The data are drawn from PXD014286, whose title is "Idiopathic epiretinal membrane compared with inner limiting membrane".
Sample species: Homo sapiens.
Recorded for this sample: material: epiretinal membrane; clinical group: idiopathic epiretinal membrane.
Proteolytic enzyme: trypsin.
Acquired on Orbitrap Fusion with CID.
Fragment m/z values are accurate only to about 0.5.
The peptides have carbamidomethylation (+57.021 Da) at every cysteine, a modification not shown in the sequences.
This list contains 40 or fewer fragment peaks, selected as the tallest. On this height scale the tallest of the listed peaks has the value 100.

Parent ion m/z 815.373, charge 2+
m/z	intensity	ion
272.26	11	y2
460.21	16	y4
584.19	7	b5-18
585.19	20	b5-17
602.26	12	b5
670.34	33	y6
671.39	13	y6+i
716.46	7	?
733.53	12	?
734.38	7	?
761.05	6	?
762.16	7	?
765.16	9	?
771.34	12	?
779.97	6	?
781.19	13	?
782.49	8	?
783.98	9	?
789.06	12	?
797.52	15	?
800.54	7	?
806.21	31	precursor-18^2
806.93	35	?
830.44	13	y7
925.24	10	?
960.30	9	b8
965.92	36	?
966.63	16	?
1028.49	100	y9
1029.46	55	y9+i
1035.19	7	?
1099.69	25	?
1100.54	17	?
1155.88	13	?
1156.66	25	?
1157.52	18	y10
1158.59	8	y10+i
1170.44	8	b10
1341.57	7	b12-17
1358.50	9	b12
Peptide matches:
#1 QTDQEPTCPLGMPR, strong
PTMs: only the fixed ones | Matched intensity: 54%